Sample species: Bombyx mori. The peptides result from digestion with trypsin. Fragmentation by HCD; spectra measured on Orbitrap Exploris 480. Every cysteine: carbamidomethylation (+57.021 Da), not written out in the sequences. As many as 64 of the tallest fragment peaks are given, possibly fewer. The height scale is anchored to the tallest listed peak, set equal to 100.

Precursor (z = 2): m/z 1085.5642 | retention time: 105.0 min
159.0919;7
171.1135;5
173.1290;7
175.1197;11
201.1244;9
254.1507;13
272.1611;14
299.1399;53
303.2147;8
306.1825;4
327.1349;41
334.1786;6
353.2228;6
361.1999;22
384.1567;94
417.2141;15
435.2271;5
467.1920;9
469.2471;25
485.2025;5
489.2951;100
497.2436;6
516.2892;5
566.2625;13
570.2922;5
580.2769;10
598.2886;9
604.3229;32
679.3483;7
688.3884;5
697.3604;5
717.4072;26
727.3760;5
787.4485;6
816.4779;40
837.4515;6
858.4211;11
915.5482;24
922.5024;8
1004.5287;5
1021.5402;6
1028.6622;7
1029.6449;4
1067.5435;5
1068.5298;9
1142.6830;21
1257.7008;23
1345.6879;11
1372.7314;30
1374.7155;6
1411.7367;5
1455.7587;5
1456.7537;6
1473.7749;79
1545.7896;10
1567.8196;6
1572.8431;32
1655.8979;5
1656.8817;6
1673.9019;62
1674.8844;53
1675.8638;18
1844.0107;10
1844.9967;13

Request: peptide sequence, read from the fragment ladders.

Converting the precursor at m/z 1085.5642 (2+) to neutral mass gives 2169.114 Da.

The y series goes from the C-terminus, and its starting value is water plus a proton (19.018):
y2 303.2147: +284.1969 = a gap that may be K + R (this step gives no order)
y3 489.2951: +186.0804 = W
y4 604.3229: +115.0278 = D
y5 717.4072: +113.0843 = L/I
y6 816.4779: +99.0707 = V
y7 915.5482: +99.0703 = V
y9 1142.6830: +227.1348 = a gap that may be A + R, or L/I + N, or Q + V (this step gives no order)
y10 1257.7008: +115.0178 = D
y11 1372.7314: +115.0306 = D
y12 1473.7749: +101.0435 = T
y13 1572.8431: +99.0682 = V
y14 1673.9019: +101.0588 = T
y16 1844.0107: +170.1088 = a gap that may be A + V, or G + L/I (this step gives no order)
End of the y ladder to MH+: 326.11 = tentatively Y + Y

b fragments, read from the N-terminus, starting with one proton (1.007):
b2 327.1349: +326.1276 = tentatively Y + Y
b3 384.1567: +57.0218 = G
b4 497.2436: +113.0869 = L/I
b5 598.2886: +101.0450 = T
b6 697.3604: +99.0718 = V

That gives [326.1276]GLTVTDD[227.1348]VVLDW[284.1969]; these steps do not settle the rest. L = Leu or Ile.

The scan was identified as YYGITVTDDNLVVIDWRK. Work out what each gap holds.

The gap of 326.1276 is YY, calculated 326.127.
The gap of 227.1348 is NL, calculated 227.127.
The gap of 284.1969 is RK, calculated 284.196.
Its calculated mass is 2169.111 Da, and the precursor gives 2169.114.

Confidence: confident
Peaks accounted for:
ion	m/z
immonium W	159.09
int GI	171.11
int TV-CO	173.13
int TV	201.12
int GIT-H2O	254.15
int GIT	272.16
a2	299.14
y2	303.21
b2	327.13
int YGI	334.18
b3	384.16
int YGIT	435.23
a4	469.25
y3	489.30
b4	497.24
a5	570.29
b5-H2O	580.28
b5	598.29
y4	604.32
b6-H2O	679.35
b6	697.36
y5	717.41
y6	816.48
y14++	837.45
y7	915.55
y16++	922.50
y9	1142.68
y10	1257.70
y11	1372.73
y12-H2O	1455.76
y12-NH3	1456.75
y12	1473.77
y13	1572.84
y14-H2O	1655.90
y14-NH3	1656.88
y14	1673.90
y16	1844.01